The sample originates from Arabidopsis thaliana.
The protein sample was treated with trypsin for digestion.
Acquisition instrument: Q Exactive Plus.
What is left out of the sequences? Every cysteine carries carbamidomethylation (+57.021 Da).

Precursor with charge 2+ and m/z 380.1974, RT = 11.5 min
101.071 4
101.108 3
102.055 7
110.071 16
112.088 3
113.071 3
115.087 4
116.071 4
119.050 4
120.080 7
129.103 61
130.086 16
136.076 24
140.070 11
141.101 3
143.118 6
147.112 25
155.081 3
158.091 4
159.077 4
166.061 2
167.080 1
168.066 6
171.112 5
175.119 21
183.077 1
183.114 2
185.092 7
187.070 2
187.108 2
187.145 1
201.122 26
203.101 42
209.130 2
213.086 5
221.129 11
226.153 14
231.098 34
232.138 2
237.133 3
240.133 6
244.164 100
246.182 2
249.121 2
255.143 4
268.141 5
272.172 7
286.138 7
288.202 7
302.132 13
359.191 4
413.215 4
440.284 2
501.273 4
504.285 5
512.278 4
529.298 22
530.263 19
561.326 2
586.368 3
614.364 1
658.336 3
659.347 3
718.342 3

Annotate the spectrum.
m/z 147.11: y1
m/z 244.16: y2
m/z 359.19: y3
m/z 529.30: y5
m/z 658.34: y6
m/z 231.10: b2
m/z 302.13: b3
m/z 129.10: y1-H2O
m/z 130.09: y1-NH3
m/z 226.15: y2-H2O
m/z 213.09: b2-H2O
m/z 203.10: a2
m/z 143.12: int AV-CO
m/z 171.11: int AV
m/z 286.14: int AVD
m/z 101.11: K immonium
m/z 102.06: E immonium

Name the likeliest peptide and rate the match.
TEAVDPK
Confidence in the match: almost certain, 99%
Alternative assignments: none in contention

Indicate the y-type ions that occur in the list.
y1, y2, y3, y5 and y6.